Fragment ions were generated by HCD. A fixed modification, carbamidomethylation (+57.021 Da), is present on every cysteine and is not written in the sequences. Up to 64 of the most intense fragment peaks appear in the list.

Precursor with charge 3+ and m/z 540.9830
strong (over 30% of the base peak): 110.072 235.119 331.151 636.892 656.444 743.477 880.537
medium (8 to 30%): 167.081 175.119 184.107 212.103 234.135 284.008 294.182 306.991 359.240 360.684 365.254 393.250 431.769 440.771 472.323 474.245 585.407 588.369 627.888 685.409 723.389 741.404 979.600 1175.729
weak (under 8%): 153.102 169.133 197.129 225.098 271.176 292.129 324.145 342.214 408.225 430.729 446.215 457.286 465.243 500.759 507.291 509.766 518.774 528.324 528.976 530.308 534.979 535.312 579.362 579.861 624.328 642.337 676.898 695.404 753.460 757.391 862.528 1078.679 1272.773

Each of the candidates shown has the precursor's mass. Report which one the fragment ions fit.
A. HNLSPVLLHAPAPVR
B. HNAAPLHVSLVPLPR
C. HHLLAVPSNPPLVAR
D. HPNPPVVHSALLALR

Chosen: D (HPNPPVVHSALLALR).

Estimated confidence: near certain, 99%
Fragment annotation:
  110.07 imm(H)
  743.48 y7
  331.15 b3-18
  636.89 y12^2
  656.44 y6
  235.12 b2
  880.54 y8
  212.10 internal PN
  175.12 y1
  627.89 y12-18^2
  393.25 internal PPVV
  585.41 y5
  472.32 y4
  588.37 y11^2
  431.77 y8-18^2
  723.39 b7-18
  741.40 b7
  979.60 y9
  1175.73 y11
  294.18 internal PPV
  440.77 y8^2
  474.25 b9-18^2
  359.24 y3
  184.11 internal PN-28
  685.41 y13-17^2
  509.77 b10-18^2
  197.13 internal PV
  446.22 b4
  225.10 internal HS
  624.33 b6-18
  862.53 y8-18
  535.31 prec-17^3
  1272.77 y12
  271.18 y2-17
  642.34 b6
  1078.68 y10
  530.31 internal PPVVH
  430.73 b8-18^2
  342.21 y3-17
  169.13 internal PV-28
  579.86 y11-17^2
  579.36 y11-18^2
  408.23 internal NPPV
  534.98 prec-18^3
  518.77 b10^2